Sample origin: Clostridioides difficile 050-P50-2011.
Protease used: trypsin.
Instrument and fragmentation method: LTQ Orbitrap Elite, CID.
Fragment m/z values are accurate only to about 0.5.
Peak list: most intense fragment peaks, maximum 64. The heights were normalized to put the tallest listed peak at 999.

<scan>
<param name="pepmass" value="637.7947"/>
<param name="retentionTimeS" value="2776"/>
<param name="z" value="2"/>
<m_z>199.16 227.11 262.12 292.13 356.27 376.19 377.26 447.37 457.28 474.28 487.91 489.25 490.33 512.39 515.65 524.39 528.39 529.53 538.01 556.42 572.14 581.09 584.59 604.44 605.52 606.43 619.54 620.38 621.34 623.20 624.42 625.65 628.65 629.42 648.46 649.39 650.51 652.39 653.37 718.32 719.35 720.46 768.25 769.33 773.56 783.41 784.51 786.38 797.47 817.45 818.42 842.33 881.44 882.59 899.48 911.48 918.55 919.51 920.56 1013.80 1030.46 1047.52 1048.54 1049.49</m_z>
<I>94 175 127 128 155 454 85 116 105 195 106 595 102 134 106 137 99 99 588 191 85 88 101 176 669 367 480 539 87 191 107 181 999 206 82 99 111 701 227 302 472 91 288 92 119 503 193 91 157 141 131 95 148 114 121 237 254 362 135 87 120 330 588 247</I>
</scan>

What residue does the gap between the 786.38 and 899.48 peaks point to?
The gap equals 113.10 and corresponds to leucine or isoleucine (L/I), which has a residue mass of 113.08.

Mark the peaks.
y2 262.12
y3 376.19
y4 489.25
y5 652.39
y6 783.41
y7 911.48
y8++ 538.01
b5 623.20
b6 786.38
b7 899.48
b4-H2O 474.28
b6-H2O 768.25
b7-H2O 881.44
precursor-H2O++ 628.65
y3 isotope 377.26
y4 isotope 490.33
y5 isotope 653.37
y6 isotope 784.51

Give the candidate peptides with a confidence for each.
{"EAYQMYLNSR": 0.99}

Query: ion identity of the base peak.
You are looking at precursor-H2O++ at m/z 628.65, which corresponds to the whole peptide after loss of water.

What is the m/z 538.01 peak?
m/z 538.01 represents y8++, namely the last 8 residues (YQMYLNSR), charge 2+.